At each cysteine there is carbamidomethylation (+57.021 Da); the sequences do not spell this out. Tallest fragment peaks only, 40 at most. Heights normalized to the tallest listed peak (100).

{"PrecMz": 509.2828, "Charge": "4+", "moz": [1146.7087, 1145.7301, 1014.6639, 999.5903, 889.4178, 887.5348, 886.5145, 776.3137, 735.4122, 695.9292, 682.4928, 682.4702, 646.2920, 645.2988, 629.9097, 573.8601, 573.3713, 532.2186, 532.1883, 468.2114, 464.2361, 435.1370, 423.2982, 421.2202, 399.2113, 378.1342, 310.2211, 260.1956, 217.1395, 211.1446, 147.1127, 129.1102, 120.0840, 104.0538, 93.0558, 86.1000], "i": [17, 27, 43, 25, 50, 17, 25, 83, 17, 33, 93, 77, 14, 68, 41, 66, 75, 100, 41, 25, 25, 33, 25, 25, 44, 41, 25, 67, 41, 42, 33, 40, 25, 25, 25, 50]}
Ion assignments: 147.1127: y1 | 260.1956: y2 | 682.4928: y6 | 1014.6639: y9 | 1145.7301: y10 | 573.3713: y10²⁺ | 629.9097: y11²⁺ | 886.5145: y16²⁺ | 378.1342: b3 | 645.2988: b6 | 776.3137: b7 | 889.4178: b8 | 399.2113: internal PGLM | 423.2982: internal PLVL | 464.2361: internal MGFK | 104.0538: imm(M) | 120.0840: imm(F)
Call: FDDPGLMLMGFKPLVLLK
Match confidence: very high
Also possible: -
Elemental formula: C97H156N20O23S2
Error: -3.6 ppm
Protein's organism: Homo sapiens

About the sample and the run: Sample source (organism): Homo sapiens. Experimental condition: strain: 201B7 induced pluripotent stem cell line (passage 32); material: cell lysate tryptic digest. Protein cleavage by trypsin. MS instrument: TripleTOF 5600.